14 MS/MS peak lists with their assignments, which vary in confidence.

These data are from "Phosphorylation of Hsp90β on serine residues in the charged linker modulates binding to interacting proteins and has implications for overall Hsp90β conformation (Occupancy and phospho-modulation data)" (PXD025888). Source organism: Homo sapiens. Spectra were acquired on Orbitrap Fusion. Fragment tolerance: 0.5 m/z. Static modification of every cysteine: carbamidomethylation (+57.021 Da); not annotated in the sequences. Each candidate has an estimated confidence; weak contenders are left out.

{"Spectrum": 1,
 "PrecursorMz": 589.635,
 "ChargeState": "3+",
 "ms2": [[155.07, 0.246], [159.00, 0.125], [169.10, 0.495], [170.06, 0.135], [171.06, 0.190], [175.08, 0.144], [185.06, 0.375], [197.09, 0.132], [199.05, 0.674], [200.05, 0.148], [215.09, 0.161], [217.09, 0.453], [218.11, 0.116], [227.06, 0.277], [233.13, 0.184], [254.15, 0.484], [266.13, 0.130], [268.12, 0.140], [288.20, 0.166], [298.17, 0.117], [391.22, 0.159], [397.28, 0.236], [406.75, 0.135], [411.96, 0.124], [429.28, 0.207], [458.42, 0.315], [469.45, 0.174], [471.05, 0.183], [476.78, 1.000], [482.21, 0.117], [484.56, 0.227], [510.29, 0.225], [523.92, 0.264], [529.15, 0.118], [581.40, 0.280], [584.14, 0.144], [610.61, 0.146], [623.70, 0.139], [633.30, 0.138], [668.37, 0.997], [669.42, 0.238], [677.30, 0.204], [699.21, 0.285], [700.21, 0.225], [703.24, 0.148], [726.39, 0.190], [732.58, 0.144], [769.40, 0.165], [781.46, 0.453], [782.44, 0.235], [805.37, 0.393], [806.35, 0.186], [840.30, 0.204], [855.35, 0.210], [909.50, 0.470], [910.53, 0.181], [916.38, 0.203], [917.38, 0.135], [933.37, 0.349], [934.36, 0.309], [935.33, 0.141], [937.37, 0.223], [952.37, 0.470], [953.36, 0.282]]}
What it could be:
1. QSSEDSSHQISALVLR(+10.01), probability 99%
Peak annotations:
y6+	668.37
b2-NH3+ or y3++	199.05
y8+	909.50
y7+	781.46
y1+	185.06
y5+	581.40
y9++	523.92
y6+ M+1	669.42
y3+	397.28
y7+ M+1	782.44
y4+	510.29
b8-H2O+	840.30
b14-H2O++	726.39
y8+ M+1	910.53
y7++	391.22
b7-H2O+	703.24
b5-H2O+	529.15
y2+	298.17

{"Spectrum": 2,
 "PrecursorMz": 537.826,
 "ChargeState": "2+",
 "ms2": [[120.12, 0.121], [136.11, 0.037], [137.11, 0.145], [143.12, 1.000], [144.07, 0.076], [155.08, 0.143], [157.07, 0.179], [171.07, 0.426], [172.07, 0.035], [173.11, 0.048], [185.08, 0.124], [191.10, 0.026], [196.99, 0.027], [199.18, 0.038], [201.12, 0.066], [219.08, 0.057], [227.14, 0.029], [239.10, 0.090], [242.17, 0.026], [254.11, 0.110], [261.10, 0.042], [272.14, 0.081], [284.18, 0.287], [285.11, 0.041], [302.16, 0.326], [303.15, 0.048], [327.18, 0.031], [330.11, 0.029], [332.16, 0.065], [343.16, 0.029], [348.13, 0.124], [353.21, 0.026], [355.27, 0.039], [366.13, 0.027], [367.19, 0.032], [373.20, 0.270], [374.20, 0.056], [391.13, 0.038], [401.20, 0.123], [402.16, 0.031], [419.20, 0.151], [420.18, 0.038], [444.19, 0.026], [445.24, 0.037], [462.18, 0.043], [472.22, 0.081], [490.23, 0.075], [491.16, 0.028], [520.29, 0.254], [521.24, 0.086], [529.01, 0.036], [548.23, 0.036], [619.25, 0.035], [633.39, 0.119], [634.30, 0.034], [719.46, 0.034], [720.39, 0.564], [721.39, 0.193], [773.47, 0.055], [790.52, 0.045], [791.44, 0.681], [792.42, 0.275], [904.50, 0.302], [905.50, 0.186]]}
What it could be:
1. GLLASLFAFK(+8.01), probability 99%
Peak annotations:
a2+	143.12
y7+	791.44
y6+	720.39
b2+	171.07
y2+	302.16
y8+	904.50
b3+	284.18
y7+ M+1	792.42
y3+	373.20
y4+	520.29
y6+ M+1	721.39
y8+ M+1	905.50
y1-H2O+	137.11
y1+	155.08
imm F	120.12
y5+	633.39
y4+ M+1	521.24
y3+ M+1	374.20
y5+ M+1	634.30
a4+	327.18

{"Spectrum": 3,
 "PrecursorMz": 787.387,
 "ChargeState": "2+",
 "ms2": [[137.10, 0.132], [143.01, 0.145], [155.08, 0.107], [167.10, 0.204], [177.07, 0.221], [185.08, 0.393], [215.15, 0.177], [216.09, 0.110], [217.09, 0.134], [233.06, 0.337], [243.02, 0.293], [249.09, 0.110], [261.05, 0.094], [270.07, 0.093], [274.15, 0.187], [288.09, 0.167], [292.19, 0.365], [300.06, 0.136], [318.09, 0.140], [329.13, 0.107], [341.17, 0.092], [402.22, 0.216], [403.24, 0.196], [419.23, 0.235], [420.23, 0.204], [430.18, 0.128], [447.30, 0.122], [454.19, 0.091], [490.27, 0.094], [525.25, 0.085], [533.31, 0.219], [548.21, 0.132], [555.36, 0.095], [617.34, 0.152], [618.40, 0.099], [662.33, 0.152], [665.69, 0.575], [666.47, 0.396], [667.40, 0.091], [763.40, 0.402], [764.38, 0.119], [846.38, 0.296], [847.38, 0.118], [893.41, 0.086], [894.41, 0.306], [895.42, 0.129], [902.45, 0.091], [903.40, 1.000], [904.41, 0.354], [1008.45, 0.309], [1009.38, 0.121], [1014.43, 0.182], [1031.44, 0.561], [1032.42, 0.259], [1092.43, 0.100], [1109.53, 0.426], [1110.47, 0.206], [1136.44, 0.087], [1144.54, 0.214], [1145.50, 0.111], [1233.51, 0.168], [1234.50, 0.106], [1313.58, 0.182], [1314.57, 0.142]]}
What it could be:
1. AAADTLQGPMQAAYR(+10.01), probability 99%
Peak annotations:
y8+	903.40
y9+	1031.44
y1+	185.08
y8+ M+1	904.41
y7+	846.38
y9+ M+1	1032.42
y3+	419.23
a5+ or y3-NH3+	402.22
y10+	1144.54
y1-H2O+	167.10
y9-NH3+	1014.43
b2+	143.01
b5+	430.18
y7+ M+1	847.38
y10+ M+1	1145.50
b4+	329.13
y4+	490.27
b6-H2O+	525.25

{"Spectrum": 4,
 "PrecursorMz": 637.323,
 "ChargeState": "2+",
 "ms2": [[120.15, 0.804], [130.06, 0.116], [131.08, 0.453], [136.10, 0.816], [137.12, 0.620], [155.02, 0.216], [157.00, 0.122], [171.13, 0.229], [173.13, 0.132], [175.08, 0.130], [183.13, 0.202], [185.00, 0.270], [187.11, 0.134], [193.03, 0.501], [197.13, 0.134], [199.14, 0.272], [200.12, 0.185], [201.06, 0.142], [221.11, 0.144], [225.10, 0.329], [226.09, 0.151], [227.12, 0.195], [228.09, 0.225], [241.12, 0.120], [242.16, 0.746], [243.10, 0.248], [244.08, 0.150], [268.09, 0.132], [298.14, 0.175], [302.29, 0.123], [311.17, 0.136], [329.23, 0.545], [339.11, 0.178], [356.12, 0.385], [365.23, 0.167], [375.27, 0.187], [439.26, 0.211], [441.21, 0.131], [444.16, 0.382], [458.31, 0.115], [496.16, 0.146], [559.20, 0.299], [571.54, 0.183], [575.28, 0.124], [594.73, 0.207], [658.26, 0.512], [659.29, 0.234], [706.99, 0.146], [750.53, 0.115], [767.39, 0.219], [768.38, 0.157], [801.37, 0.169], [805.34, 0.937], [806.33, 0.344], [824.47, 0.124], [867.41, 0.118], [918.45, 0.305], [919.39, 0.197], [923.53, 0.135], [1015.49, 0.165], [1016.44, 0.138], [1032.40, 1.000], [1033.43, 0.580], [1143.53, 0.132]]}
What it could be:
1. LQNLFVDDSGR(+10.01), probability 99%
Peak annotations:
y9+	1032.40
y7+	805.34
imm F	120.15
y2+ or b2+	242.16
y9+ M+1	1033.43
y3+	329.23
y6+	658.26
b3+	356.12
y4+	444.16
y7+ M+1	806.33
b2-NH3+ or y2-NH3+	225.10
y8+	918.45
y5+	559.20
y1+	185.00
y6+ M+1	659.29
y8+ M+1	919.39
b3-NH3+	339.11
b9-NH3+ or y9-NH3+	1015.49
y3-H2O+	311.17
y10-NH3+	1143.53
a4+	441.21

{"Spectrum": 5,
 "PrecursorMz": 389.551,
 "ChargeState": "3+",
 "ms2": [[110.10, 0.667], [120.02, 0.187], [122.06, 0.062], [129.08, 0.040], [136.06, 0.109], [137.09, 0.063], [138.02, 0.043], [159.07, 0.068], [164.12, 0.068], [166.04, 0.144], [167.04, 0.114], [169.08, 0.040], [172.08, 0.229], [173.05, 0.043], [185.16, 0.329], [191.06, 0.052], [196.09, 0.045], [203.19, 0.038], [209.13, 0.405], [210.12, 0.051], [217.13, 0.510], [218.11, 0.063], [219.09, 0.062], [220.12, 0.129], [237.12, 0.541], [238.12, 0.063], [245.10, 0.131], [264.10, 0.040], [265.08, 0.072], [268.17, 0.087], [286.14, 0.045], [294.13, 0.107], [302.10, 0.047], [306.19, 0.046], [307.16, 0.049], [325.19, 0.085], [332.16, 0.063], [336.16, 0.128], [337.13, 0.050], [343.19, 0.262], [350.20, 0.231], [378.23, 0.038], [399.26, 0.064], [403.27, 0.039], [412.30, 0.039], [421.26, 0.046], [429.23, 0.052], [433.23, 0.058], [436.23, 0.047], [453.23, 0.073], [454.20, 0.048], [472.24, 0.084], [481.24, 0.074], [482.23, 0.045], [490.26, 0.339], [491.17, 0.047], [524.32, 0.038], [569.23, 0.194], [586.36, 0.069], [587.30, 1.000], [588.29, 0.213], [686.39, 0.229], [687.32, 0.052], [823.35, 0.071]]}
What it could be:
1. MIVHVPFGTR(+10.01), probability 99%
Peak annotations:
y5+	587.30
imm H	110.10
a2+	217.13
y4+	490.26
y1+	185.16
y3+	343.19
y6+	686.39
y3++	172.08
y5+ M+1	588.29
imm F	120.02
b2+	245.10
y5++	294.13
y2-H2O+	268.17
y3-H2O+	325.19
y4-H2O+	472.24
b4+	481.24
y7+	823.35
y6+ M+1	687.32
y4+ M+1	491.17
y2+	286.14
y7++	412.30

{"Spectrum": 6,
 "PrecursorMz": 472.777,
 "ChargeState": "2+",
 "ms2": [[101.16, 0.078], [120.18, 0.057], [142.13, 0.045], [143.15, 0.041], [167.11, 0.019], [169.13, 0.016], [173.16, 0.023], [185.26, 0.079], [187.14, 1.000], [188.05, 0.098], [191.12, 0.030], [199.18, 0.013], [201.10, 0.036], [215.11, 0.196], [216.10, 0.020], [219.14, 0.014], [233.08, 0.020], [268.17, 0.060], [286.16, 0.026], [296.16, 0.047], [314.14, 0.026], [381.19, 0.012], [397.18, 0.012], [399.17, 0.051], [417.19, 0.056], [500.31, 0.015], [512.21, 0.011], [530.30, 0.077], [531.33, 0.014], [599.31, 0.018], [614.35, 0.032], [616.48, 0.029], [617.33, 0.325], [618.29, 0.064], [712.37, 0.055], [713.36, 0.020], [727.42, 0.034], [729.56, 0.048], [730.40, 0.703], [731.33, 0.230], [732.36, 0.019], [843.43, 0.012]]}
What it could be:
1. TILSLMTR(+10.01), probability 99%
Peak annotations:
a2+	187.14
y6+	730.40
y5+	617.33
y6+ M+1	731.33
b2+	215.11
y1+	185.26
y4+	530.30
y5+ M+1	618.29
y2-H2O+	268.17
y3+	417.19
y6-H2O+	712.37
y3-H2O+	399.17
y2+	286.16
y4+ M+1	531.33

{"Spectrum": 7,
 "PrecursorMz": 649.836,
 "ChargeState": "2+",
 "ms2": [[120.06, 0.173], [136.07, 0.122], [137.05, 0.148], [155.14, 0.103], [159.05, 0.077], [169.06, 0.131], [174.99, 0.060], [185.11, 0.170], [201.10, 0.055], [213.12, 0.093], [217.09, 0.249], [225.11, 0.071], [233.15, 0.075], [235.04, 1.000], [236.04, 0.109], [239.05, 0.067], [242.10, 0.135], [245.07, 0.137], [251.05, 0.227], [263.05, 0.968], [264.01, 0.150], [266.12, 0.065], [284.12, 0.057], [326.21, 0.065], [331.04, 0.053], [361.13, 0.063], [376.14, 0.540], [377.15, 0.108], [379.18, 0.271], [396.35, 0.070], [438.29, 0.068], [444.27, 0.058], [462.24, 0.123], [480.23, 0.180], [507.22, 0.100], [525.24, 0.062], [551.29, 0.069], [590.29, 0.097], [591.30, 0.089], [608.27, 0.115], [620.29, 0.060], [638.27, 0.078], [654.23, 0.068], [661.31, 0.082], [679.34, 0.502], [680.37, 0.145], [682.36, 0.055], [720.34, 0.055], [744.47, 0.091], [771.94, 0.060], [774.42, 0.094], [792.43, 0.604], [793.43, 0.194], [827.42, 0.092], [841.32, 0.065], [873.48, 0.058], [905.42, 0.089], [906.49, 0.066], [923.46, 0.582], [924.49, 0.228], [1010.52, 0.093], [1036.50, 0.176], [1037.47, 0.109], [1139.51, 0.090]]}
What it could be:
1. DFLMLAQTHSK(+8.01), probability 99%
Peak annotations:
a2+	235.04
b2+	263.05
y7+	792.43
y8+	923.46
b3+	376.14
y6+	679.34
y3+	379.18
y8+ M+1	924.49
y7+ M+1	793.43
y4+	480.23
y9+	1036.50
imm F	120.06
y1-H2O+	137.05
y6+ M+1	680.37
b2-H2O+	245.07
y2+	242.10
y4-H2O+ or y8++	462.24
y5+	608.27
y9+ M+1	1037.47
b3+ M+1	377.15
y1+	155.14
b4+	507.22
y5-H2O+	590.29
y7-H2O+	774.42
y8-H2O+	905.42
y6-H2O+	661.31
y2-NH3+	225.11
y3-H2O+	361.13
b5+	620.29

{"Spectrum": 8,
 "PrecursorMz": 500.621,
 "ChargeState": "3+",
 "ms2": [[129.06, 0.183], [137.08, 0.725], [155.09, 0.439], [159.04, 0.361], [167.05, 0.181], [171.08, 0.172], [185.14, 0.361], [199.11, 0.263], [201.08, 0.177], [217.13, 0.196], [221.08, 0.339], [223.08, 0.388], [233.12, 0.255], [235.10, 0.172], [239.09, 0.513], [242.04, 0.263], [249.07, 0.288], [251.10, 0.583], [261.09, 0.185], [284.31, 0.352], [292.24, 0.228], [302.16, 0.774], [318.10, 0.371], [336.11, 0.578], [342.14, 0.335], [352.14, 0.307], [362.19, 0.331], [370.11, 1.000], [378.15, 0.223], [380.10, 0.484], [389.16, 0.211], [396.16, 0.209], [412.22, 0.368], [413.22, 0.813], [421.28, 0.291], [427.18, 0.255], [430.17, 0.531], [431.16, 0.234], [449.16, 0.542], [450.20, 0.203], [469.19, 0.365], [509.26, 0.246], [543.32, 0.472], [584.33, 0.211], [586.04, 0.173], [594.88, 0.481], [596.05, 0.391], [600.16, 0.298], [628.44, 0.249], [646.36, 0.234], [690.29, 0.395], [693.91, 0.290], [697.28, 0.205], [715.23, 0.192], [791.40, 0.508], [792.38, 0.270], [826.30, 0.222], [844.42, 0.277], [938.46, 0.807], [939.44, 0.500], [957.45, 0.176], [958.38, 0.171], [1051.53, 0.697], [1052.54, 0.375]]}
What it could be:
1. IPTHLFTFIQFK(+8.01), probability 99%
Peak annotations:
y7+	938.46
y2+	302.16
y1-H2O+	137.08
y8+	1051.53
b4+	449.16
y3+	430.17
y6+	791.40
y7+ M+1	939.44
y9++	594.88
y4+	543.32
y1+	155.09
y5+	690.29
y8+ M+1	1052.54
y3-H2O+	412.22
b10++	600.16
y11++	693.91
y6+ M+1	792.38
y6++	396.16
b4+ M+1	450.20
b8+	957.45

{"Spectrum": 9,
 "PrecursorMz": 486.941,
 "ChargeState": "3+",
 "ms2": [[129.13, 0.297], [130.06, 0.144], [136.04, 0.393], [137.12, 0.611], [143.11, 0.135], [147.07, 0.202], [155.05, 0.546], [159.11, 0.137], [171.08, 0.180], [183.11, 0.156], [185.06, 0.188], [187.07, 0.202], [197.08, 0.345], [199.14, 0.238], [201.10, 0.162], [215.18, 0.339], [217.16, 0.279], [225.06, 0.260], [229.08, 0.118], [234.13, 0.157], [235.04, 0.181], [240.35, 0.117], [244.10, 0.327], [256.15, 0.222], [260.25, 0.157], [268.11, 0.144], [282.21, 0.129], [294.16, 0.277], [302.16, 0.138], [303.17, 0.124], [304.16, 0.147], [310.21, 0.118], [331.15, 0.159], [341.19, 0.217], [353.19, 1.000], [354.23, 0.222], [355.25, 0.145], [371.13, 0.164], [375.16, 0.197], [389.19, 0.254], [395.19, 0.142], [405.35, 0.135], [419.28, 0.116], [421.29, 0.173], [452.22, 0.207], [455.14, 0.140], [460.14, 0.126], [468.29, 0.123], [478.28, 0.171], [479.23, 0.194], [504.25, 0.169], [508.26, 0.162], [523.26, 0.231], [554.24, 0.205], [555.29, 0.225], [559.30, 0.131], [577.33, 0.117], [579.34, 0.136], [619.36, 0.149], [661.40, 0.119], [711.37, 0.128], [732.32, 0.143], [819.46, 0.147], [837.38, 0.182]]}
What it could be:
1. K(+8.01)DHPFGFVAVPTK(+8.01), probability 99%
Peak annotations:
y3+	353.19
y1-H2O+	137.12
y1+	155.05
b4++	244.10
b3+	389.19
y5+	523.26
y3+ M+1	354.23
y2+	256.15
y4+	452.22
b7+	837.38
b2-NH3+	235.04
b9++	504.25
b3-H2O+	371.13
b2-H2O+	234.13
b7++	419.28

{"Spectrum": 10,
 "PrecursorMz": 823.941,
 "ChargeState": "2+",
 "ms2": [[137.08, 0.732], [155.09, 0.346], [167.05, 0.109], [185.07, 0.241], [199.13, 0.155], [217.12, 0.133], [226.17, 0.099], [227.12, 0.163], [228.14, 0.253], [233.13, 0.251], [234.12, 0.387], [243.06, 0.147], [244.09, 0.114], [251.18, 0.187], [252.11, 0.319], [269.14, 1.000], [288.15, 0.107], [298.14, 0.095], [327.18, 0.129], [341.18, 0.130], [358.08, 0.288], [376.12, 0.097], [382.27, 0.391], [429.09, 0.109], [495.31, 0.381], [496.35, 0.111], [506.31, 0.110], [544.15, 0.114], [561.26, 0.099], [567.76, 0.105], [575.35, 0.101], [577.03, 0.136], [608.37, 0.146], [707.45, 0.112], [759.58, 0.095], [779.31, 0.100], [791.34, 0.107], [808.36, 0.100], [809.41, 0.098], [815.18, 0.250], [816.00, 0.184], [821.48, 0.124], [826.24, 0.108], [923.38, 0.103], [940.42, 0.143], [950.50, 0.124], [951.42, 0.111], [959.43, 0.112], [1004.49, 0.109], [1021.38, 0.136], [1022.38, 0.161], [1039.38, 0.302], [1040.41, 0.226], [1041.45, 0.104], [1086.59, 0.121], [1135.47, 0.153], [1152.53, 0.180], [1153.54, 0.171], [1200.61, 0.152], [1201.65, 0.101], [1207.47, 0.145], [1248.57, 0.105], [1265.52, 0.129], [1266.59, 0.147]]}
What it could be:
1. EMDANK(+8.01)ENVILINK(+8.01), probability 99%
Peak annotations:
y2+	269.14
y1-H2O+	137.08
y3+	382.27
y4+	495.31
y1+	155.09
y2-NH3+	252.11
b9+	1039.38
b3-H2O+	358.08
a2+	233.13
p-H2O++	815.18
b9+ M+1	1040.41
y2-H2O+	251.18
b10+	1152.53
b9-NH3+	1022.38
b10-NH3+	1135.47
y10+	1200.61
b2-H2O+	243.06
y5+	608.37
b8+	940.42
b9-H2O+	1021.38
b11+	1265.52
y8+	950.50
y7+	821.48
y9+	1086.59
b5-NH3+	544.15
y6+	707.45
y4+ M+1	496.35
b4-H2O+	429.09
b7+	826.24
b11-NH3+	1248.57
b8-NH3+	923.38
y10+ M+1	1201.65
b7-H2O+	808.36
b5+	561.26
b3+	376.12
y13++	759.58

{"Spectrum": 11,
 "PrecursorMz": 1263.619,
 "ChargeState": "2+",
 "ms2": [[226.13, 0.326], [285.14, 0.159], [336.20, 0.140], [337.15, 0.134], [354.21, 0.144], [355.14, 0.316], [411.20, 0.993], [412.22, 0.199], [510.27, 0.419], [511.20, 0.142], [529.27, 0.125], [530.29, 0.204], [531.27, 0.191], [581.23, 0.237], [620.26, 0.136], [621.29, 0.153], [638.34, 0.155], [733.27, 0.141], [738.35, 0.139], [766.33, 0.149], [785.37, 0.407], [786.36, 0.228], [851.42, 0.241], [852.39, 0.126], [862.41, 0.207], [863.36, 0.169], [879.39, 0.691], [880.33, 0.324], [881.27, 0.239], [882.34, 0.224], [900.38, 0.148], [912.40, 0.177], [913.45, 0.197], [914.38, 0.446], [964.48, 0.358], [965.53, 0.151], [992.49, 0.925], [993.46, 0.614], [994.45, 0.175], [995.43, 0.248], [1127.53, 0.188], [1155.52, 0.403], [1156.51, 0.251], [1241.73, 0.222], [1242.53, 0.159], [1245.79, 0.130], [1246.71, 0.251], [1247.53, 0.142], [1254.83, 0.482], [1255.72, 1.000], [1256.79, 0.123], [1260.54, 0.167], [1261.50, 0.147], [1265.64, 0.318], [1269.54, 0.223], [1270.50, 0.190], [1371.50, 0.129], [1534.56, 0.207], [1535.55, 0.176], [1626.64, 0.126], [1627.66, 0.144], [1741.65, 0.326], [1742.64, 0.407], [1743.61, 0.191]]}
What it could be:
1. TSR(+10.01)PENAIIYNNNEDFQVGQAK(+8.01), probability 99%
Peak annotations:
y4+	411.20
b9+	992.49
b8+	879.39
b9+ M+1	993.46
p-H2O++	1254.83
y5+	510.27
y7+	785.37
b15+ M+1	1742.64
b10+	1155.52
a9+ or y17-H2O++	964.48
b15+	1741.65
y2+	226.13
b8+ M+1	880.33
b3+	355.14
b10+ M+1	1156.51
a8+	851.42
b5+	581.23
y7+ M+1	786.36
b11+	1269.54
y13+	1534.56
b8-NH3+	862.41
y4+ M+1	412.22
b11+ M+1	1270.50
a10+	1127.53
y13+ M+1	1535.55
y6+	638.34
y6-NH3+	621.29
b7+	766.33
y8+	900.38
y3+	354.21
b14+ M+1	1627.66
y5+ M+1	511.20
y3-H2O+	336.20
a7+	738.35
y6-H2O+	620.26
y12+	1371.50
b14+	1626.64

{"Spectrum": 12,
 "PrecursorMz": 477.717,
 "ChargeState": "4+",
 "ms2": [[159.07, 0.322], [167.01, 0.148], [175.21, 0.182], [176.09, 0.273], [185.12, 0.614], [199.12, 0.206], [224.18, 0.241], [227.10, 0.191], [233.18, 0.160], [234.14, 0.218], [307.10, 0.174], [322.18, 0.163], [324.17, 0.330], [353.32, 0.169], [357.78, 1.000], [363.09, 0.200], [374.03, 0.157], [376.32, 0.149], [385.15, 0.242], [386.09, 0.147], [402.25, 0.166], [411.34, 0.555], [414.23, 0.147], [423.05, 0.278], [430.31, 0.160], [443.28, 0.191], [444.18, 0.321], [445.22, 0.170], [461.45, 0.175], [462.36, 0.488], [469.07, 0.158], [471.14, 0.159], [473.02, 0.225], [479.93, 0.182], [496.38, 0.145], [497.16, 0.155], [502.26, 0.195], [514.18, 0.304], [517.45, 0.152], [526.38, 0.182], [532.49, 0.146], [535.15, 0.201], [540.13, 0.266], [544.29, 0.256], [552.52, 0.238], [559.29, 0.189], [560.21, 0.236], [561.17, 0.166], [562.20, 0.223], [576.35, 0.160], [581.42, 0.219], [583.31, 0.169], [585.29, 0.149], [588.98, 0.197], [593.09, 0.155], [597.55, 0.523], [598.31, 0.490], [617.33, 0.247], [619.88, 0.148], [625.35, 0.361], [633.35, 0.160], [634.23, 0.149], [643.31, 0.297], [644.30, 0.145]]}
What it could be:
1. R(+10.01)DR(+10.01)EEDEEDAYER(+10.01)R(+10.01), probability 99%
Peak annotations:
y1+	185.12
b6++	411.34
b9++	597.55
y4+	643.31
y8++	544.29
b4-H2O+	559.29
y7++	479.93
b10++	633.35
y4+ M+1	644.30

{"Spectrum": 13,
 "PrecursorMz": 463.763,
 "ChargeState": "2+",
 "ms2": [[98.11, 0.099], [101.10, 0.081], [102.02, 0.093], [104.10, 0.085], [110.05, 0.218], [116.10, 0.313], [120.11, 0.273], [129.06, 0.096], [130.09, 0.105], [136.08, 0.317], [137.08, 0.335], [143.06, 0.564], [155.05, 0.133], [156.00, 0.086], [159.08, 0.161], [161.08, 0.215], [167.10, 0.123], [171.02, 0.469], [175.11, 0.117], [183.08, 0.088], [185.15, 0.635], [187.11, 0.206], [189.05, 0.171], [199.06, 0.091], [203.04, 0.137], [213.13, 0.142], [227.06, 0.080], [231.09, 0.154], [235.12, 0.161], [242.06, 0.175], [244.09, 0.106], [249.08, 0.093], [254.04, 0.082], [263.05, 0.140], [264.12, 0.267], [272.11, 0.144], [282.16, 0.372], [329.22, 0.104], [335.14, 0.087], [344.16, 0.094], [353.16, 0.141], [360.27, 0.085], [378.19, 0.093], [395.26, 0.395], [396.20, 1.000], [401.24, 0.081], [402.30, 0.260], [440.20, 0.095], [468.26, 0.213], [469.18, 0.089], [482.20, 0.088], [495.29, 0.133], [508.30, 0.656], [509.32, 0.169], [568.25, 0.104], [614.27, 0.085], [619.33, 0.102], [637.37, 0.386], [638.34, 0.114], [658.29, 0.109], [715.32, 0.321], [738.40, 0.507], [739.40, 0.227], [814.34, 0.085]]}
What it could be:
1. STTELLPR(+10.01), probability 99%
Peak annotations:
y4+	508.30
y1+	185.15
y6+	738.40
b2-H2O+	171.02
y3+	395.26
y5+	637.37
y2+	282.16
y2-H2O+	264.12
y6+ M+1	739.40
a2+	161.08
b2+	189.05
y4+ M+1	509.32
b3-H2O+	272.11
y1-H2O+	167.10
y5+ M+1	638.34
y5-H2O+	619.33
y3-NH3+	378.19
b4-H2O+	401.24

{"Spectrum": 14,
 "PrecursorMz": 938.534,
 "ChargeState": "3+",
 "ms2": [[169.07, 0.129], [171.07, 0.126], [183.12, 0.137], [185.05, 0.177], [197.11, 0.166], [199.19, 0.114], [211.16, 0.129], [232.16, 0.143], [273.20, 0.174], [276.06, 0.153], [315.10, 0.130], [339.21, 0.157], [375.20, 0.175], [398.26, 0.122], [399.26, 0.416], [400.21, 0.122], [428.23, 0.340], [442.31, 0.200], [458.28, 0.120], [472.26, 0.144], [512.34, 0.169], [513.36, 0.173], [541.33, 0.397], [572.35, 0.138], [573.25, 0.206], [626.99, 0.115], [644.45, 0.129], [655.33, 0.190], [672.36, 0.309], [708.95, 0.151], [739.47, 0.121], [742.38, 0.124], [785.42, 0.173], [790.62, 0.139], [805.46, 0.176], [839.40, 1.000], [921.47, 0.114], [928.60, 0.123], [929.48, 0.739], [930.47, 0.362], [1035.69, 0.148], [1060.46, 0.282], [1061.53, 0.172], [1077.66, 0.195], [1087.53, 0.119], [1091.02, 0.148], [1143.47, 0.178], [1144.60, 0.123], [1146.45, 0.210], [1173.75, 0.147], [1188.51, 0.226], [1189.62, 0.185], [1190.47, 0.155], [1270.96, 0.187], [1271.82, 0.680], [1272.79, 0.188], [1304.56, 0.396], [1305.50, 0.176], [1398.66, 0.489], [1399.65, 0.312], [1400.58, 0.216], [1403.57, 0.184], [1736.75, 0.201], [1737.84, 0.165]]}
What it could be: unassigned